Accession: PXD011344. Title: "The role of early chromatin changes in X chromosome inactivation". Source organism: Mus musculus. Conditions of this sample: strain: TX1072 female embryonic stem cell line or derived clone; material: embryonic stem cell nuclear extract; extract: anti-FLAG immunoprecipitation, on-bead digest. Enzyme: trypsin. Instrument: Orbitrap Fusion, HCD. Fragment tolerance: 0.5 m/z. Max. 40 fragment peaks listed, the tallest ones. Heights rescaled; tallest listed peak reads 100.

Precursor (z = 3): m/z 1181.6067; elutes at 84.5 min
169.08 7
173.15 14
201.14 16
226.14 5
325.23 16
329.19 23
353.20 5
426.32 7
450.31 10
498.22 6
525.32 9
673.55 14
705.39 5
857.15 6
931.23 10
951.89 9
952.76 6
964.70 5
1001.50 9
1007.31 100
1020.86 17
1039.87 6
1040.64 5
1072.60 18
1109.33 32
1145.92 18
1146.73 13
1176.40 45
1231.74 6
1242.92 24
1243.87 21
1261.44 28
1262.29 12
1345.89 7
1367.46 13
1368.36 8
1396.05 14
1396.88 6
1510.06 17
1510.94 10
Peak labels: 450.31 [y3 +FRK], 226.14 [y3^2], 1020.86 [y18^2], 1176.40 [y21^2 +PVD], 1261.44 [y23^2 +GL], 1367.46 [y25^2 +PD], 1396.05 [y26^2 +G], 931.23 [y26^3], 1510.06 [y28^2 +PM], 1007.31 [y28^3], 1039.87 [y29^3 +V], 1072.60 [y30^3 +P], 201.14 [b2 +TV], 329.19 [b3 +Q], 426.32 [b4 +P], 525.32 [b5 +V], 173.15 [a2], 1109.33 [y31-H2O^3 or y31-NH3^3]
Putative IDs:
#1 TVQPVPMGPDGLPVDASAVSNNYIQTLGRDFRK: high, 90%
Modifications: none
Monoisotopic mass: 3541.7988 Da
Precursor error: -0.1 ppm
Bond coverage: 10 of 32
Observed mass: 3541.798 Da
Order taken from the database: T1-V2, P6-M7, P9-D10, G11-L12, P13-D15, A16-D30, F31-K33